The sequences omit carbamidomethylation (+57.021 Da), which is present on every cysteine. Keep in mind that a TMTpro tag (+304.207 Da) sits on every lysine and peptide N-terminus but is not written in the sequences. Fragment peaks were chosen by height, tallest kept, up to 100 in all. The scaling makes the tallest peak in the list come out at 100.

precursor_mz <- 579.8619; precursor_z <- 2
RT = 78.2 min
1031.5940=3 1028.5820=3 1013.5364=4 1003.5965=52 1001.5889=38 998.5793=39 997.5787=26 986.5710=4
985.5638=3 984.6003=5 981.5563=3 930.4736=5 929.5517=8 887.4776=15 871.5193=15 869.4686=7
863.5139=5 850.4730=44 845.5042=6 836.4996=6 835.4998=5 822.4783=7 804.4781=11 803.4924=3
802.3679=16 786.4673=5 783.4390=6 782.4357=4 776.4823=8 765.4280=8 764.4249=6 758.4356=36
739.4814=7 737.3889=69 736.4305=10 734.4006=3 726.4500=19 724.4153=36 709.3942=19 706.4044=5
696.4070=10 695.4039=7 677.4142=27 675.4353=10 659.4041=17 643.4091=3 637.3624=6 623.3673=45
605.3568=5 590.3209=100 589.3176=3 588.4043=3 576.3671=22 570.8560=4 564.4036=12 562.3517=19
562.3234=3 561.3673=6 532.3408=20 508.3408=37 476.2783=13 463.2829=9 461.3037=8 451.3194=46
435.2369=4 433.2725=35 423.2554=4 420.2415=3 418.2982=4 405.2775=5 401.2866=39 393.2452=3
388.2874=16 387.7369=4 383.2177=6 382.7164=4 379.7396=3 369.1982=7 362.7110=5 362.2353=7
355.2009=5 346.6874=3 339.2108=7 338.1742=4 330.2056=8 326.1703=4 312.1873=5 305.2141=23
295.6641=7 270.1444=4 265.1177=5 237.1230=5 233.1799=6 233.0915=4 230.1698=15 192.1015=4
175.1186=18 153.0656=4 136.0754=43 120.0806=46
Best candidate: QPLDLIR (medium, 70%) or QPIDLIR (very low, 5%)
The I/L forms fit the peaks equally well.
Observed mass: 1157.709 Da
Fragment assignments (top candidate): {"y1": 175.1186, "tag ion": 305.2141, "y3": 401.2866, "a1": 405.2775, "b1": 433.2725, "prec-H2O²⁺": 570.8560, "b3": 643.4091, "y6": 726.4500, "b4": 758.4356, "b5": 871.5193, "b6": 984.6003}

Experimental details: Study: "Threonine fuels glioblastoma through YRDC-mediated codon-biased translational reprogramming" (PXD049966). Organism(s): Homo sapiens. Recorded for this sample: strain: GSC456; material: glioblastoma stem cells; health: glioblastoma; fraction: 04. Protease for the digest: trypsin. Instrument used: Orbitrap Fusion Lumos. Fragmentation used: HCD.